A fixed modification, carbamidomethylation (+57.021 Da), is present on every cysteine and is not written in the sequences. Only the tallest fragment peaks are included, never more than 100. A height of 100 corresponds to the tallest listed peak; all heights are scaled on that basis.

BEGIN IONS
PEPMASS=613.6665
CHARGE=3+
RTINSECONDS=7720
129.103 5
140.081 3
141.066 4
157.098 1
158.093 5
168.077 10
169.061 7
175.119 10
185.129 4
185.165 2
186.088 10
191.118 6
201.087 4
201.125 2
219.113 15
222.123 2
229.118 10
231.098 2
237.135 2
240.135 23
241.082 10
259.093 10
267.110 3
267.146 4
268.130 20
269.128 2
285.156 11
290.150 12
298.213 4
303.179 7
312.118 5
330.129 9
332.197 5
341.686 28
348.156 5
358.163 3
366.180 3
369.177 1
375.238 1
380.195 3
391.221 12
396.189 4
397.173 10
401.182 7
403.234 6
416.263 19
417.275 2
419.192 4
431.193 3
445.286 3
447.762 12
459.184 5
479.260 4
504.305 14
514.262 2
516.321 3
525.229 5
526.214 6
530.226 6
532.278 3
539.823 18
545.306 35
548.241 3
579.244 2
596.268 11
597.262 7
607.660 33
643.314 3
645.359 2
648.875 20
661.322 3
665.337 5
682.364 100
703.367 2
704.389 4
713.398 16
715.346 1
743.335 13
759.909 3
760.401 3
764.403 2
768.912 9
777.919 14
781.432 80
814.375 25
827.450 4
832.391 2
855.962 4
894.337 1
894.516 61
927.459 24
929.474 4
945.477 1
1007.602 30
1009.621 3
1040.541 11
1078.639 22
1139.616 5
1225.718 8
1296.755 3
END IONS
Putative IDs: {"QGVEEAFALLVHEIQR": 0.99}
Modified residues: none
Monoisotopic mass: 1837.9686 Da
Precursor error: +4.9 ppm
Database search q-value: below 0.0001
Protein match: GTPase ERas (Eras, Q7TN89)
Protein positions: 186-201
Measured neutral mass: 1837.978 Da
Order not shown by the fragments: none
Labelled peaks:
175.119	y1
303.179	y2
416.263	y3
545.306	y4
682.364	y5
341.686	y5^2
781.432	y6
391.221	y6^2
894.516	y7
447.762	y7^2
1007.602	y8
504.305	y8^2
1078.639	y9
539.823	y9^2
1225.718	y10
1296.755	y11
648.875	y11^2
713.398	y12^2
777.919	y13^2
827.450	y14^2
855.962	y15^2
186.088	b2
285.156	b3
832.391	b8
945.477	b9
768.912	b14^2
665.337	y5-NH3
764.403	y6-NH3
704.389	y12-H2O^2
168.077	b2-H2O
169.061	b2-NH3
267.146	b3-H2O
268.130	b3-NH3
396.189	b4-H2O
397.173	b4-NH3
525.229	b5-H2O
526.214	b5-NH3
596.268	b6-H2O
743.335	b7-H2O
814.375	b8-H2O
927.459	b9-H2O
1040.541	b10-H2O
1139.616	b11-H2O
703.367	b13-H2O^2
759.909	b14-H2O^2
760.401	b14-NH3^2
158.093	a2
607.660	precursor-H2O^3
129.103	internal GV-CO
157.098	internal GV
185.129	internal AL
191.118	internal AF-CO
201.087	internal EA
201.125	internal VE-CO
219.113	internal AF
229.118	internal VE
231.098	internal EE-CO
237.135	internal VH
241.082	internal EE-H2O
259.093	internal EE
267.110	internal HE
290.150	internal AFA
298.213	internal ALL
312.118	internal EEA-H2O
330.129	internal EEA
332.197	internal FAL
348.156	internal EAF
358.163	internal VEE
366.180	internal VHE
380.195	internal HEI
403.234	internal AFAL
419.192	internal EAFA
445.286	internal FALL
479.260	internal LVHE

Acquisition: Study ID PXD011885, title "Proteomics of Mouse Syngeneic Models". Organism: Mus musculus. The proteins were cleaved with trypsin. Measured on Q Exactive (HCD).